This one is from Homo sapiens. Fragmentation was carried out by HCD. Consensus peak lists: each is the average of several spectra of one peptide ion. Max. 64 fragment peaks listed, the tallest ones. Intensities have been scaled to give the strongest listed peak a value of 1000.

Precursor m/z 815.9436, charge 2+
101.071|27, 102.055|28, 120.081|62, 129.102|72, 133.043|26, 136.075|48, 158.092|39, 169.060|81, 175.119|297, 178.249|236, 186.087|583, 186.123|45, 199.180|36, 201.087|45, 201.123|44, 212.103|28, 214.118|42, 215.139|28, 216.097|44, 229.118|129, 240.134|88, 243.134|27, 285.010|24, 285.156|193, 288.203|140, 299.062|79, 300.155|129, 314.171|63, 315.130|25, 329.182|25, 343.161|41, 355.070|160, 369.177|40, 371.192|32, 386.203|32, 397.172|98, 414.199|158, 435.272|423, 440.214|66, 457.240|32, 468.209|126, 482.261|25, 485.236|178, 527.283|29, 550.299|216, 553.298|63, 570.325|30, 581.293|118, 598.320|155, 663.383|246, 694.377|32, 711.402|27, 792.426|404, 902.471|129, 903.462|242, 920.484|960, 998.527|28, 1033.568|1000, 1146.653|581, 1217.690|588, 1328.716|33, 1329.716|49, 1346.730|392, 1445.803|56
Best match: ANVEALIQEIDFLR
ID confidence: 99%
Alternative assignments: none
Molecular formula: C73H119N19O23
Theoretical neutral mass: 1629.8726 Da
Share of listed intensity explained: 88%
Bonds covered: 12 of 13
Order not shown by the fragments: A1-N2
Fragment ions: 101.071 immonium Q; 102.055 immonium E; 120.081 immonium F; 158.092 a(2); 169.060 b(2)-NH3; 175.119 y(1); 186.087 b(2); 186.123 int(NV-CO); 201.087 int(EA); 201.123 int(VE-CO); 214.118 int(NV); 215.139 int(EI-CO); 229.118 int(VE); 243.134 int(EI); 285.156 b(3); 288.203 y(2); 300.155 int(VEA); 314.171 int(EAL); 343.161 int(NVE); 371.192 int(IQE); 386.203 a(4); 397.172 b(4)-NH3; 414.199 b(4); 435.272 y(3); 457.240 a(5); 468.209 b(5)-NH3; 485.236 b(5); 550.299 y(4); 570.325 a(6); 581.293 b(6)-NH3; 598.320 b(6); 663.383 y(5); 694.377 b(7)-NH3; 711.402 b(7); 792.426 y(6); 902.471 y(7)-H2O; 903.462 y(7)-NH3; 920.484 y(7); 1033.568 y(8); 1146.653 y(9); 1217.690 y(10); 1328.716 y(11)-H2O; 1329.716 y(11)-NH3; 1346.730 y(11); 1445.803 y(12)